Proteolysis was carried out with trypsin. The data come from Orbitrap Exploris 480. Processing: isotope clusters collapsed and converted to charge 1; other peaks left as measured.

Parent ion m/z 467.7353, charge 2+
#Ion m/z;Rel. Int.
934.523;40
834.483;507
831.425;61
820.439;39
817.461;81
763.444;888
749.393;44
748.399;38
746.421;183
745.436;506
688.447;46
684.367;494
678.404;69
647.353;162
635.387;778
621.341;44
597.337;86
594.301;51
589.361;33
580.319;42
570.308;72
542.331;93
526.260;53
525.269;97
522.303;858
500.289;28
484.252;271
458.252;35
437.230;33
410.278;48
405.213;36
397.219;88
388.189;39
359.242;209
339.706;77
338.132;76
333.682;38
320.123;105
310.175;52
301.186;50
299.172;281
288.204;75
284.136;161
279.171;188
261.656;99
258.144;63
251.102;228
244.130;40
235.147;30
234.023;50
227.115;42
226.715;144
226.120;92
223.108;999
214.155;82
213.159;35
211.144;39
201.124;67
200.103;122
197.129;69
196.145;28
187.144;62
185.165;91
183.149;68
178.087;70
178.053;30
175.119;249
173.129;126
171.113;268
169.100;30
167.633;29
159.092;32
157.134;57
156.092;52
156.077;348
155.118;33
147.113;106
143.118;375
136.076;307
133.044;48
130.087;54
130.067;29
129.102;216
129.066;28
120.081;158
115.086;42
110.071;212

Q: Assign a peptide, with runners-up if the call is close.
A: SYSISIGAH, very strong

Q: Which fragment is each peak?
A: 223.108 [a2], 684.367 [y7], 156.077 [y1], 136.076 [imm(Y)], 299.172 [y6^2+], 484.252 [y5], 251.102 [b2], 110.071 [imm(H)], 284.136 [y3], 320.123 [b3-H2O], 397.219 [y4], 597.337 [y6], 338.132 [b3], 258.144 [internal-SIG], 227.115 [y2], 333.682 [y7-H2O^2+]